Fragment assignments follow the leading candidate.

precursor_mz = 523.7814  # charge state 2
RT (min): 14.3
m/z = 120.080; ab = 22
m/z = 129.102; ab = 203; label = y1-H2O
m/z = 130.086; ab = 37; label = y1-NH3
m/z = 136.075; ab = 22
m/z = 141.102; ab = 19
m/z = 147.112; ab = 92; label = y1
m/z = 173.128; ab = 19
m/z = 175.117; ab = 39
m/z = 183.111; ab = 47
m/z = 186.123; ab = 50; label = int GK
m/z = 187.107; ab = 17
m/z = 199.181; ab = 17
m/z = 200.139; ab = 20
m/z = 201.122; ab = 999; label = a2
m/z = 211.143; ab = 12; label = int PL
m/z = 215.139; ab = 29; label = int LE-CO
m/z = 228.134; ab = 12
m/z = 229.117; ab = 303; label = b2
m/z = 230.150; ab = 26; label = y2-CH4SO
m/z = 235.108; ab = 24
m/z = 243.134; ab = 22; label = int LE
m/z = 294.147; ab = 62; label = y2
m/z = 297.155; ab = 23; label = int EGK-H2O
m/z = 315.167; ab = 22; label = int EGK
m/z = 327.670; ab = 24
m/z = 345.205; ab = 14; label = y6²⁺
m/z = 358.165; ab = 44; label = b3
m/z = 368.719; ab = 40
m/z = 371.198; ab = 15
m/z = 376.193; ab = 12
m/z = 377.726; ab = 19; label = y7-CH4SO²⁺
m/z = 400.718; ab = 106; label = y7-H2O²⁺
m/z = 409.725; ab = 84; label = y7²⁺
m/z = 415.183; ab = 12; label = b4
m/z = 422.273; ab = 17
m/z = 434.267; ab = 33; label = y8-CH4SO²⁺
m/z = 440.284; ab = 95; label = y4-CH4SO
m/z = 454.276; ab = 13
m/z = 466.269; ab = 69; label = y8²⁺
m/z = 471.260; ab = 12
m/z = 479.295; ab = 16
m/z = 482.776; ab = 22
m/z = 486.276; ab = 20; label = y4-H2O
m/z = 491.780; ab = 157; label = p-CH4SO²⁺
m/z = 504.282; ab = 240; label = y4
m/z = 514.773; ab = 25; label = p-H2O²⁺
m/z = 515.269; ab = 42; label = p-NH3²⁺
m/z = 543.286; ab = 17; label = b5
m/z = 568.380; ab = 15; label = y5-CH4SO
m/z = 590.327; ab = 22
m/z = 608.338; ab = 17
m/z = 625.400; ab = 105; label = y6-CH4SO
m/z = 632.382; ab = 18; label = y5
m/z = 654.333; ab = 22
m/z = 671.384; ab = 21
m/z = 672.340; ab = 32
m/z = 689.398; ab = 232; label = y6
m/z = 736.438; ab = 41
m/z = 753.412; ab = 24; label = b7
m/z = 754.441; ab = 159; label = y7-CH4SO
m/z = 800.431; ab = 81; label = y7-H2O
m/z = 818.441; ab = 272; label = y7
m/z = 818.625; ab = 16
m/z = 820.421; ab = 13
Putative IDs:
1) DLEGKPLM[+15.9949]K [99%]
Chemical formula: C45H79N11O15S
Calculated monoisotopic mass: 1045.5478 Da
Precursor error: +0.4 ppm
Protein's organism: Caenorhabditis elegans
Precursor neutral mass: 1045.548 Da
Order not fixed by the main ion series: P6-L7

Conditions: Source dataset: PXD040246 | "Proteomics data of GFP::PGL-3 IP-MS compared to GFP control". The material is from Caenorhabditis elegans. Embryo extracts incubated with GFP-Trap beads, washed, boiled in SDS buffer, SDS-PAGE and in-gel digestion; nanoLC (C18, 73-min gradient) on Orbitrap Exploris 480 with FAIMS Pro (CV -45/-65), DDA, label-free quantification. Conditions of this sample: material: embryos; treatment: heat stress (26 °C); extract: GFP-Trap immunoprecipitation. The peptides result from digestion with trypsin. Run on Orbitrap Exploris 480, fragmented with HCD.